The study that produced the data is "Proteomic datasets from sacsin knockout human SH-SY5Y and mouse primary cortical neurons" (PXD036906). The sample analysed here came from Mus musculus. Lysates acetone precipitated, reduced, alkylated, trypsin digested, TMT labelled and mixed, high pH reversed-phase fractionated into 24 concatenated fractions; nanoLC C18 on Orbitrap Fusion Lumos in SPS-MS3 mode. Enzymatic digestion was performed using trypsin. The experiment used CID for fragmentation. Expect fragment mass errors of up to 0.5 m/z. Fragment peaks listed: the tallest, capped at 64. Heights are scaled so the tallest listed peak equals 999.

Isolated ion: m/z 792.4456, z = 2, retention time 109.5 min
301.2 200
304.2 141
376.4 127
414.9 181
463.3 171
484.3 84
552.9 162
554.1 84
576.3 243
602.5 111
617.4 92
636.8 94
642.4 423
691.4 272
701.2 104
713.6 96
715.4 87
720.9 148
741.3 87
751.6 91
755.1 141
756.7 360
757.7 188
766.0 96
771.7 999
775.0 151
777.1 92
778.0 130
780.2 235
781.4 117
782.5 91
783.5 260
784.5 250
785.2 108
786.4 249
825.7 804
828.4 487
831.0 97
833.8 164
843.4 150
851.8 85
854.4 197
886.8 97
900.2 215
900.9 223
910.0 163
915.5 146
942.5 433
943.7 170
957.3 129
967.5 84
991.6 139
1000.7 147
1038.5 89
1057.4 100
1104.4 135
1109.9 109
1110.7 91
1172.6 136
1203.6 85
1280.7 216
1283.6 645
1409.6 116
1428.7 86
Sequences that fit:
* (+229.16)-APEDVILALEER (99%)
Modified residues: a TMT 6/10/11-plex tag on the N-terminus
Share of listed intensity explained: 26%
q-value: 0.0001
From protein: RNA N(6)-adenosine-methyltransferase METTL16 (Mettl16, Q9CQG2)
Residues: 398-409
Species: Mus musculus
Measured neutral mass: 1582.877 Da
Order not shown by the fragments: P2-D4, L9-E10
Fragment ions:
301.2 200 b1
304.2 141 y2
376.4 127 ?
414.9 181 ?
463.3 171 ?
484.3 84 ?
552.9 162 ?
554.1 84 ?
576.3 243 ?
602.5 111 ?
617.4 92 y5
636.8 94 ?
642.4 423 b4 or y11^2
691.4 272 ?
701.2 104 ?
713.6 96 ?
715.4 87 ?
720.9 148 ?
741.3 87 b5
751.6 91 ?
755.1 141 ?
756.7 360 ?
757.7 188 ?
766.0 96 ?
771.7 999 ?
775.0 151 ?
777.1 92 ?
778.0 130 ?
780.2 235 ?
781.4 117 ?
782.5 91 ?
783.5 260 p-18^2
784.5 250 ?
785.2 108 ?
786.4 249 ?
825.7 804 ?
828.4 487 ?
831.0 97 ?
833.8 164 ?
843.4 150 y7
851.8 85 ?
854.4 197 b6
886.8 97 ?
900.2 215 ?
900.9 223 ?
910.0 163 ?
915.5 146 ?
942.5 433 y8
943.7 170 ?
957.3 129 ?
967.5 84 b7
991.6 139 ?
1000.7 147 ?
1038.5 89 b8
1057.4 100 ?
1104.4 135 ?
1109.9 109 ?
1110.7 91 ?
1172.6 136 ?
1203.6 85 ?
1280.7 216 b10
1283.6 645 y11
1409.6 116 b11
1428.7 86 ?